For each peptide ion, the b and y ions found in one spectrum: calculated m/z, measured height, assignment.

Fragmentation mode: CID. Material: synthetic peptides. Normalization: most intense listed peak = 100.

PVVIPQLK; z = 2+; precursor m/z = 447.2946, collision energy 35
mz 697.461 intens 100 "y6"
mz 197.128 intens 29 "b2"
mz 485.308 intens 27 "y4"
mz 598.392 intens 21 "y5"
mz 296.197 intens 16 "b3"
mz 409.281 intens 8 "b4"
mz 796.529 intens 7 "y7"
mz 747.476 intens 2 "b7"
mz 634.392 intens 1 "b6"
mz 260.197 intens 1 "y2"
mz 147.113 intens 1 "y1"
mz 398.768 intens 1 "y7(2+)"
mz 388.255 intens 1 "y3"
mz 506.334 intens 1 "b5"
mz 243.158 intens 1 "y4(2+)"
mz 349.234 intens 1 "y6(2+)"

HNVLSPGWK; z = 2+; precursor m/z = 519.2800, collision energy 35
mz 786.451 intens 100 "y7"
mz 900.494 intens 88 "y8"
mz 687.382 intens 52 "y6"
mz 252.109 intens 43 "b2"
mz 487.266 intens 38 "y4"
mz 648.346 intens 33 "b6"
mz 333.192 intens 31 "y2"
mz 574.298 intens 29 "y5"
mz 393.729 intens 29 "y7(2+)"
mz 891.447 intens 19 "b8"
mz 351.178 intens 19 "b3"
mz 705.368 intens 19 "b7"
mz 464.262 intens 18 "b4"
mz 551.294 intens 15 "b5"
mz 450.751 intens 7 "y8(2+)"
mz 324.677 intens 6 "b6(2+)"
mz 446.227 intens 4 "b8(2+)"
mz 390.214 intens 4 "y3"
mz 276.150 intens 1 "b5(2+)"
mz 344.195 intens 1 "y6(2+)"
mz 147.113 intens 1 "y1"
mz 244.137 intens 1 "y4(2+)"
mz 287.653 intens 1 "y5(2+)"
mz 353.188 intens 1 "b7(2+)"

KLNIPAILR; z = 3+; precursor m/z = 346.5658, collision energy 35
mz 285.192 intens 100 "y5(2+)"
mz 469.313 intens 61 "b4"
mz 283.687 intens 40 "b5(2+)"
mz 401.287 intens 37 "y3"
mz 288.203 intens 26 "y2"
mz 472.324 intens 26 "y4"
mz 319.205 intens 18 "b6(2+)"
mz 637.403 intens 17 "b6"
mz 569.377 intens 15 "y5"
mz 356.229 intens 10 "b3"
mz 201.147 intens 10 "y3(2+)"
mz 175.119 intens 9 "y1"
mz 375.747 intens 5 "b7(2+)"
mz 432.289 intens 4 "b8(2+)"
mz 235.160 intens 2 "b4(2+)"
mz 455.298 intens 1 "y8(2+)"
mz 242.186 intens 1 "b2"
mz 144.605 intens 1 "y2(2+)"
mz 750.487 intens 1 "b7"
mz 566.366 intens 1 "b5"
mz 341.734 intens 1 "y6(2+)"

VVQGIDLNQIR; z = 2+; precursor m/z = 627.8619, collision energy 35
mz 528.793 intens 100 "y9(2+)"
mz 758.416 intens 59 "y6"
mz 928.521 intens 45 "y8"
mz 530.305 intens 27 "y4"
mz 497.308 intens 25 "b5"
mz 327.203 intens 12 "b3"
mz 643.389 intens 12 "y5"
mz 871.500 intens 10 "y7"
mz 1056.580 intens 10 "y9"
mz 384.224 intens 10 "b4"
mz 725.419 intens 9 "b7"
mz 288.203 intens 8 "y2"
mz 1080.605 intens 8 "b10"
mz 612.335 intens 8 "b6"
mz 967.521 intens 7 "b9"
mz 416.262 intens 5 "y3"
mz 578.328 intens 5 "y10(2+)"
mz 199.144 intens 3 "b2"
mz 839.462 intens 3 "b8"
mz 436.253 intens 1 "y7(2+)"
mz 322.198 intens 1 "y5(2+)"
mz 379.711 intens 1 "y6(2+)"
mz 1155.648 intens 1 "y10"
mz 175.119 intens 1 "y1"

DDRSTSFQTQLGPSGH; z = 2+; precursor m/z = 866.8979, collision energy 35
mz 809.342 intens 100 "b7"
mz 809.384 intens 100 "y15(2+)"
mz 1279.591 intens 92 "b11"
mz 751.871 intens 73 "y14(2+)"
mz 454.204 intens 58 "y5"
mz 1336.613 intens 49 "b12"
mz 1166.507 intens 47 "b10"
mz 937.401 intens 38 "b8"
mz 567.289 intens 34 "y6"
mz 796.395 intens 32 "y8"
mz 1577.719 intens 30 "b15"
mz 397.183 intens 26 "y4"
mz 1038.449 intens 22 "b9"
mz 1071.522 intens 13 "y10"
mz 1158.554 intens 11 "y11"
mz 1520.698 intens 11 "b14"
mz 662.274 intens 9 "b6"
mz 924.453 intens 7 "y9"
mz 575.242 intens 7 "b5"
mz 695.347 intens 7 "y7"
mz 1346.634 intens 6 "y13"
mz 1259.601 intens 5 "y12"
mz 387.162 intens 4 "b3"
mz 789.363 intens 4 "b15(2+)"
mz 300.130 intens 2 "y3"
mz 1502.735 intens 2 "y14"
mz 474.194 intens 2 "b4"
mz 640.299 intens 2 "b11(2+)"
mz 1433.666 intens 1 "b13"
mz 668.810 intens 1 "b12(2+)"
mz 717.336 intens 1 "b13(2+)"
mz 536.265 intens 1 "y10(2+)"
mz 630.304 intens 1 "y12(2+)"
mz 673.820 intens 1 "y13(2+)"
mz 469.204 intens 1 "b8(2+)"
mz 1617.762 intens 1 "y15"

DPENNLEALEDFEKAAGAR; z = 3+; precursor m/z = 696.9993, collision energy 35
mz 874.434 intens 100 "y16(2+)"
mz 760.391 intens 52 "y14(2+)"
mz 639.328 intens 39 "y12(2+)"
mz 703.849 intens 29 "y13(2+)"
mz 603.809 intens 26 "y11(2+)"
mz 547.267 intens 22 "y10(2+)"
mz 683.299 intens 14 "b6"
mz 482.746 intens 14 "y9(2+)"
mz 812.342 intens 12 "b7"
mz 445.252 intens 10 "y5"
mz 342.130 intens 10 "b3"
mz 849.458 intens 9 "y8"
mz 425.233 intens 9 "y8(2+)"
mz 570.215 intens 9 "b5"
mz 573.347 intens 7 "y6"
mz 456.173 intens 6 "b4"
mz 374.215 intens 5 "y4"
mz 964.485 intens 5 "y9"
mz 996.463 intens 5 "b9"
mz 922.421 intens 4 "b17(2+)"
mz 1093.527 intens 4 "y10"
mz 702.389 intens 4 "y7"
mz 213.087 intens 4 "b2"
mz 883.379 intens 3 "b8"
mz 858.392 intens 3 "b15(2+)"
mz 303.178 intens 2 "y3"
mz 287.177 intens 2 "y6(2+)"
mz 1240.533 intens 2 "b11"
mz 1125.506 intens 1 "b10"
mz 822.873 intens 1 "b14(2+)"
mz 957.939 intens 1 "b18(2+)"
mz 1277.648 intens 1 "y12"
mz 1516.644 intens 1 "b13"
mz 246.156 intens 1 "y2"
mz 1206.611 intens 1 "y11"
mz 1387.601 intens 1 "b12"
mz 1406.691 intens 1 "y13"
mz 223.130 intens 1 "y5(2+)"

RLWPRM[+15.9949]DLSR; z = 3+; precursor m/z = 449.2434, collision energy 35
mz 486.248 intens 100 "b7(2+)"
mz 375.235 intens 78 "y3"
mz 595.311 intens 40 "y9(2+)"
mz 586.306 intens 36 "b9(2+)"
mz 355.216 intens 28 "b5(2+)"
mz 456.272 intens 22 "b3"
mz 175.119 intens 20 "y1"
mz 538.769 intens 18 "y8(2+)"
mz 490.262 intens 16 "y4"
mz 637.297 intens 13 "y5"
mz 270.192 intens 11 "b2"
mz 553.325 intens 10 "b4"
mz 397.203 intens 8 "y6(2+)"
mz 228.640 intens 7 "b3(2+)"
mz 262.151 intens 7 "y2"
mz 277.166 intens 6 "b4(2+)"
mz 319.152 intens 4 "y5(2+)"
mz 793.398 intens 1 "y6"
mz 709.426 intens 1 "b5"
mz 188.121 intens 1 "y3(2+)"
mz 445.729 intens 1 "y7(2+)"
mz 890.451 intens 1 "y7"

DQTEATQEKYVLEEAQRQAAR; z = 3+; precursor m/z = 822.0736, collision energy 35
mz 1111.064 intens 100 "y19(2+)"
mz 996.019 intens 84 "y17(2+)"
mz 1060.540 intens 71 "y18(2+)"
mz 960.500 intens 70 "y16(2+)"
mz 800.449 intens 44 "y7"
mz 909.977 intens 37 "y15(2+)"
mz 781.426 intens 27 "y13(2+)"
mz 845.947 intens 19 "y14(2+)"
mz 717.378 intens 18 "y12(2+)"
mz 465.249 intens 11 "y8(2+)"
mz 768.365 intens 11 "b13(2+)"
mz 774.326 intens 9 "b7"
mz 729.411 intens 7 "y6"
mz 635.847 intens 6 "y11(2+)"
mz 1145.551 intens 5 "b20(2+)"
mz 1058.534 intens 4 "y9"
mz 903.369 intens 4 "b8"
mz 529.771 intens 4 "y9(2+)"
mz 929.491 intens 4 "y8"
mz 345.140 intens 4 "b3"
mz 400.728 intens 4 "y7(2+)"
mz 1010.485 intens 3 "b17(2+)"
mz 545.220 intens 3 "b5"
mz 597.767 intens 3 "b10(2+)"
mz 586.313 intens 3 "y10(2+)"
mz 244.093 intens 3 "b2"
mz 647.302 intens 3 "b11(2+)"
mz 1031.464 intens 3 "b9"
mz 1074.514 intens 3 "b18(2+)"
mz 1110.032 intens 3 "b19(2+)"
mz 601.353 intens 2 "y5"
mz 868.405 intens 2 "b15(2+)"
mz 646.268 intens 2 "b6"
mz 474.183 intens 2 "b4"
mz 445.252 intens 2 "y4"
mz 516.236 intens 1 "b9(2+)"
mz 1293.596 intens 1 "b11"
mz 1194.527 intens 1 "b10"
mz 1171.618 intens 1 "y10"
mz 317.193 intens 1 "y3"
mz 301.180 intens 1 "y5(2+)"
mz 1535.722 intens 1 "b13"
mz 1270.686 intens 1 "y11"
mz 1433.750 intens 1 "y12"
mz 1406.680 intens 1 "b12"

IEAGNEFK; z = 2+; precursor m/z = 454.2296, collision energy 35
mz 665.325 intens 100 "y6"
mz 243.134 intens 36 "b2"
mz 794.368 intens 11 "y7"
mz 594.288 intens 10 "y5"
mz 314.171 intens 5 "b3"
mz 294.181 intens 5 "y2"
mz 614.278 intens 2 "b6"
mz 537.267 intens 1 "y4"
mz 761.346 intens 1 "b7"
mz 423.224 intens 1 "y3"
mz 147.113 intens 1 "y1"
mz 397.688 intens 1 "y7(2+)"
mz 371.193 intens 1 "b4"
mz 333.166 intens 1 "y6(2+)"
mz 485.235 intens 1 "b5"
mz 269.137 intens 1 "y4(2+)"

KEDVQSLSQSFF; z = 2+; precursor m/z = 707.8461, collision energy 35
mz 800.415 intens 100 "b7"
mz 615.277 intens 70 "y5"
mz 625.307 intens 38 "b11(2+)"
mz 600.299 intens 30 "b5"
mz 1102.537 intens 29 "b10"
mz 815.393 intens 27 "y7"
mz 1015.505 intens 25 "b9"
mz 472.240 intens 22 "b4"
mz 887.447 intens 19 "b8"
mz 943.452 intens 17 "y8"
mz 687.331 intens 16 "b6"
mz 313.155 intens 14 "y2"
mz 528.245 intens 11 "y4"
mz 400.187 intens 10 "y3"
mz 551.772 intens 9 "b10(2+)"
mz 508.256 intens 7 "b9(2+)"
mz 728.361 intens 7 "y6"
mz 1249.606 intens 5 "b11"
mz 444.227 intens 4 "b8(2+)"
mz 1042.520 intens 4 "y9"
mz 258.145 intens 3 "b2"
mz 373.172 intens 3 "b3"
mz 1286.590 intens 3 "y11"
mz 344.169 intens 1 "b6(2+)"
mz 1157.547 intens 1 "y10"

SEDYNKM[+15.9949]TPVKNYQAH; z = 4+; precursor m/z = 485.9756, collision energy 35
mz 575.607 intens 100 "y14(3+)"
mz 478.751 intens 13 "y8(2+)"
mz 537.265 intens 12 "y13(3+)"
mz 217.082 intens 10 "b2"
mz 618.621 intens 7 "y15(3+)"
mz 529.275 intens 5 "y9(2+)"
mz 529.577 intens 5 "b13(3+)"
mz 602.793 intens 3 "y10(2+)"
mz 475.222 intens 3 "b12(3+)"
mz 332.109 intens 3 "b3"
mz 319.503 intens 2 "y8(3+)"
mz 444.896 intens 2 "y11(3+)"
mz 737.310 intens 2 "b6"
mz 156.077 intens 1 "y1"
mz 632.279 intens 1 "y5"
mz 442.676 intens 1 "b7(2+)"
mz 609.215 intens 1 "b5"
mz 595.942 intens 1 "b15(3+)"
mz 227.114 intens 1 "y2"
mz 493.200 intens 1 "b8(2+)"
mz 380.690 intens 1 "y6(2+)"
mz 430.225 intens 1 "y7(2+)"
mz 402.197 intens 1 "y10(3+)"
mz 518.236 intens 1 "y4"
mz 655.308 intens 1 "b11(2+)"
mz 369.159 intens 1 "b6(2+)"
mz 572.263 intens 1 "b14(3+)"
mz 760.374 intens 1 "y6"
mz 712.330 intens 1 "b12(2+)"
mz 723.862 intens 1 "y12(2+)"
mz 353.186 intens 1 "y9(3+)"
mz 857.891 intens 1 "b14(2+)"
mz 495.172 intens 1 "b4"
mz 316.643 intens 1 "y5(2+)"
mz 355.172 intens 1 "y3"
mz 591.261 intens 1 "b10(2+)"
mz 985.393 intens 1 "b8"
mz 884.345 intens 1 "b7"
mz 259.622 intens 1 "y4(2+)"
mz 437.208 intens 1 "b11(3+)"
mz 666.840 intens 1 "y11(2+)"
mz 805.393 intens 1 "y13(2+)"
mz 254.129 intens 1 "y6(3+)"
mz 1181.514 intens 1 "b10"
mz 927.428 intens 1 "y15(2+)"
mz 1204.578 intens 1 "y10"
mz 287.152 intens 1 "y7(3+)"